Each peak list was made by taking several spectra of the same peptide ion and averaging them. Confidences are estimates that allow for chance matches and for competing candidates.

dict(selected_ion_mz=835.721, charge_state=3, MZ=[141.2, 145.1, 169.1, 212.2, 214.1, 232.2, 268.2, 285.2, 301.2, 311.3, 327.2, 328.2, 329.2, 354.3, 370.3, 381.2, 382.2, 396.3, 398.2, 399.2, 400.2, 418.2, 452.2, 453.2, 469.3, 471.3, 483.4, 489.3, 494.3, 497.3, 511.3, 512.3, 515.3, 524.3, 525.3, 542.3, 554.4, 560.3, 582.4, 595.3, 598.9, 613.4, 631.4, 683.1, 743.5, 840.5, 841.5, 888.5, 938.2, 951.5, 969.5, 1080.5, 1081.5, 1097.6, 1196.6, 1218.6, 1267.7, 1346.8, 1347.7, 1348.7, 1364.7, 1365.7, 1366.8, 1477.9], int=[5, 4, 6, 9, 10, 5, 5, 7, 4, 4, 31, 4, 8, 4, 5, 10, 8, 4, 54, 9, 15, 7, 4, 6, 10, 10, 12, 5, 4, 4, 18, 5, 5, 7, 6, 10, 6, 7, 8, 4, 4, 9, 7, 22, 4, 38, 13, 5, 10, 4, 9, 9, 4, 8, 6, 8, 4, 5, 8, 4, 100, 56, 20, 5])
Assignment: SGSADAAAPNDAIPAVQEPHENTDK
Confidence: 99%
Other contenders: none
Chemical formula: C103H161N31O42 | Theoretical neutral mass: 2504.1415 Da | Share of listed intensity explained: 58%
Identified fragments: {"1364.7": "y12", "1365.7": "y12 isotope", "840.5": "y7", "683.1": "y12++", "400.2": "b5-H2O", "841.5": "y7 isotope", "471.3": "b6-H2O", "542.3": "b7-H2O", "938.2": "y17++", "214.1": "b3-H2O", "969.5": "y8", "1080.5": "y9-NH3", "613.4": "b8-H2O", "1097.6": "y9", "1347.7": "y12-NH3", "631.4": "b8", "560.3": "b7", "418.2": "b5", "285.2": "b4-H2O", "1196.6": "y10", "1346.8": "y12-H2O", "489.3": "b6", "232.2": "b3", "1477.9": "y13", "1348.7": "y12-NH3 isotope", "1267.7": "y11", "145.1": "b2", "1081.5": "y9-NH3 isotope", "951.5": "y8-H2O", "598.9": "y10++", "743.5": "y6"}

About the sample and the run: The biological material was derived from Zea mays. Acquired with HCD fragmentation. Fragment tolerance: 0.5 m/z.